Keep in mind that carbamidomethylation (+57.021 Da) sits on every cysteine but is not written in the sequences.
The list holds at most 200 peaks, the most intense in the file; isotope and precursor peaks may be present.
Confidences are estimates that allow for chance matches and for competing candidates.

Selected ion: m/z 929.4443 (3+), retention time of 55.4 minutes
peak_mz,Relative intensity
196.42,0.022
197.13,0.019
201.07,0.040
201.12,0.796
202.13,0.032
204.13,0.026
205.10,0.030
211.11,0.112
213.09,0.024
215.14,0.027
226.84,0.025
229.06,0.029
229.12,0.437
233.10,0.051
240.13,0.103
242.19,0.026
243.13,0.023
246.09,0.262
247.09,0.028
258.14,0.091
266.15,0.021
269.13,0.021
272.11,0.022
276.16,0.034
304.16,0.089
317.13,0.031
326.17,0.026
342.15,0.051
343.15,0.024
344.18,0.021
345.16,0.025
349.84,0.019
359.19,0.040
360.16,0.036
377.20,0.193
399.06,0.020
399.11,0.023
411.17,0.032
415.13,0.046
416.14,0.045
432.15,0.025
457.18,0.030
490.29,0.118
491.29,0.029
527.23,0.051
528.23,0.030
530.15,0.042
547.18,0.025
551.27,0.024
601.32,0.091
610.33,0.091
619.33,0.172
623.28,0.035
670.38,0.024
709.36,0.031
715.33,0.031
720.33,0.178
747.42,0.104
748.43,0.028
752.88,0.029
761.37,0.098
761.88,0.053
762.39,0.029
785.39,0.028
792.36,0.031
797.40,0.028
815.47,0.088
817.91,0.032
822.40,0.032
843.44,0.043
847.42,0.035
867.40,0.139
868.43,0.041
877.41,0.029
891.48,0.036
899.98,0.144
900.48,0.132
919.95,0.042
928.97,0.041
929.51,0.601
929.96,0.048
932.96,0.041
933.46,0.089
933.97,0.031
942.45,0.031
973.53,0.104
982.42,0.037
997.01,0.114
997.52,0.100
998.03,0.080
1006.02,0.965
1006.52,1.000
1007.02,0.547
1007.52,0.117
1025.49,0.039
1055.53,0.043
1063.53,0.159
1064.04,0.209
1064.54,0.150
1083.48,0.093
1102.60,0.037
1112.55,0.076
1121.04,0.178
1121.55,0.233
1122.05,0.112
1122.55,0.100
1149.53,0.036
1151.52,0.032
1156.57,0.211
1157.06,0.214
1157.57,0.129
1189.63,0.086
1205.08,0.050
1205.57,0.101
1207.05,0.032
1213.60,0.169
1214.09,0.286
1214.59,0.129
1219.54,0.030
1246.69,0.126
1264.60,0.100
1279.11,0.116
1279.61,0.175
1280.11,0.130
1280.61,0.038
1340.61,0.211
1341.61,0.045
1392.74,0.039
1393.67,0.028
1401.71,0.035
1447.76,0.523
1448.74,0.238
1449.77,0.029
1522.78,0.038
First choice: EVMNADDPDLQRPDEEAIKEITEK picked at isotope +1
ID confidence: 90%
Modified residues: none
Formula: C116H189N31O46S
Theoretical neutral mass: 2784.3124 Da
Matched intensity: 60%
Cleavages seen: 15 of 23
Protein match: SNW domain-containing protein 1 (SNW1, Q13573)
Protein positions: 123-146
Neutral mass: 2785.311 Da (M+1 peak)
Order not fixed by the main ion series: E1-V2, P8-D9, Q11-R12, P13-D14, E15-I18, E23-K24
Identified fragments:
IT-H2O internal 197.13
a2 201.12
a2 iso1 202.13
b2-H2O 211.11
DP internal 213.09
IT internal 215.14
b2 229.12
IK internal 242.19
EI internal 243.13
MN internal 246.09
MN internal iso1 247.09
y2-H2O 258.14
y2 276.16
MNA internal 317.13
PDL internal 326.17
b3-H2O 342.15
b3-H2O iso1 343.15
EIT internal 344.18
VMN internal 345.16
y3-H2O 359.19
b3 360.16
y3 377.20
NADD internal 416.14
MNAD internal 432.15
b4-NH3 457.18
y4 490.29
y4 iso1 491.29
b5-H2O 527.23
b5-H2O iso1 528.23
y5-H2O 601.32
PDLQR internal 610.33
y5 619.33
y6 747.42
y6 iso1 748.43
y14²⁺ 843.44
y15-NH3²⁺ 891.48
y15²⁺ 899.98
y15²⁺ iso1 900.48
y17-H2O²⁺ 997.01
y17-H2O²⁺ iso1 997.52
y17-H2O²⁺ iso2 998.03
y17²⁺ 1006.02
y17²⁺ iso1 1006.52
y17²⁺ iso2 1007.02
y17²⁺ iso3 1007.52
y18²⁺ 1063.53
y19-NH3²⁺ 1112.55
y19²⁺ 1121.04
y19²⁺ iso1 1121.55
y19²⁺ iso2 1122.05
y19²⁺ iso3 1122.55
y20²⁺ 1156.57
y10 1189.63
b21²⁺ 1205.08
b21²⁺ iso1 1205.57
y21²⁺ 1213.60
y22²⁺ 1279.11
y22²⁺ iso1 1279.61
y22²⁺ iso2 1280.11
y22²⁺ iso3 1280.61
y12 1401.71

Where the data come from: Organism: Homo sapiens. Sample conditions: clinical group: rheumatoid arthritis; material: CD8+ T cells; treatment: tocilizumab; time: 4 months; method: LC-MS/MS Q Exactive. The digesting enzyme was trypsin. The fragmentation method was HCD.